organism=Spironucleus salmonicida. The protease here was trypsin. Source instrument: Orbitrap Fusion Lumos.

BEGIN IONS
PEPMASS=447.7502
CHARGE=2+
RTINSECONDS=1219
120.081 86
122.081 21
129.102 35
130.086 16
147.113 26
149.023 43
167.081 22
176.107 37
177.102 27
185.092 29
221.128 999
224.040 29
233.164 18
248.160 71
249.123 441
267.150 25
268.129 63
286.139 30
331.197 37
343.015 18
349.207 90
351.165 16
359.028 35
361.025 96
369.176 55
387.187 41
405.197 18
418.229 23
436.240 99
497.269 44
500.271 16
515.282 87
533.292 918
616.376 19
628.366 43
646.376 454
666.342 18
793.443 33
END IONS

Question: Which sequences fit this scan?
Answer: {"TFIPSTTK": 0.99}

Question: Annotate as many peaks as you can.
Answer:
- imm. F, 120.081
- y1-H2O+, 129.102
- y1-NH3+, 130.086
- y1+, 147.113
- internal PS-H2O, 167.081
- internal PS, 185.092
- a2+, 221.128
- y2+, 248.160
- b2+, 249.123
- y5++, 267.150
- internal PST-H2O, 268.129
- internal PST, 286.139
- y3-H2O+, 331.197
- y3+, 349.207
- internal PSTT, 387.187
- y4-H2O+, 418.229
- y4+, 436.240
- y5-H2O+, 515.282
- y5+, 533.292
- y6-H2O+, 628.366
- y6+, 646.376
- y7+, 793.443

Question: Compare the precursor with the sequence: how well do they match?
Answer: Compared with the calculated m/z (447.7502), the error amounts to 0.0 ppm.

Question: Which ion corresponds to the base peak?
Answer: What appears at m/z 221.128 is a2+, namely the first 2 residues (TF), charge 1+, minus CO.

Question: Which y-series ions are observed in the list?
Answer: y1, y2, y3, y4, y5, y6 and y7.